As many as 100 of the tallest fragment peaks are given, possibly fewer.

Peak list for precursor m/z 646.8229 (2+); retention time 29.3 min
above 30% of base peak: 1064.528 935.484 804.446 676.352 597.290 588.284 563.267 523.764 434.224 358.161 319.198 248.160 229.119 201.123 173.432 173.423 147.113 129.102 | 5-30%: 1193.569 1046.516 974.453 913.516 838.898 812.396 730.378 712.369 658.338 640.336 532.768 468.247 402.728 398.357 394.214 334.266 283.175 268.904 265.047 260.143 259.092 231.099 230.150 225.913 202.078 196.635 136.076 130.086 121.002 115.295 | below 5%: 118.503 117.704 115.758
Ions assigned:
| m/z | ion |
|---|---|
| 129.102 | y1-H2O |
| 130.086 | y1-NH3 |
| 147.113 | y1 |
| 201.123 | a2 |
| 229.119 | b2 |
| 230.150 | y2-H2O |
| 231.099 | internal EE-CO |
| 248.160 | y2 |
| 259.092 | internal EE |
| 260.143 | internal MK |
| 319.198 | y3 |
| 358.161 | b3 |
| 394.214 | y7-NH3²⁺ |
| 402.728 | y7²⁺ |
| 434.224 | y4 |
| 468.247 | y8²⁺ |
| 523.764 | y9-H2O²⁺ |
| 532.768 | y9²⁺ |
| 563.267 | y5 |
| 588.284 | y10-H2O²⁺ |
| 597.290 | y10²⁺ |
| 658.338 | y6-H2O |
| 676.352 | y6 |
| 712.369 | b6-H2O |
| 730.378 | b6 |
| 804.446 | y7 |
| 935.484 | y8 |
| 974.453 | b8 |
| 1046.516 | y9-H2O |
| 1064.528 | y9 |
| 1193.569 | y10 |
Proposed peptide: VEEMKLEDATK
Probability correct: 99%
Modifications: none
Elemental formula: C54H93N13O21S
Precursor mass error: -1.3 ppm
Bond coverage: 10 of 10
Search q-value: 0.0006
Protein: Calcium-transporting ATPase (atp2a1l, A0A1S3NFL1)
Location: 570-580

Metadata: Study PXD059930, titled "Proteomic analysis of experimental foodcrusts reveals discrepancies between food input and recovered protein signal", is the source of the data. Protease for the digest: trypsin. The fragmentation method was HCD, and the measurements were made on Orbitrap Fusion.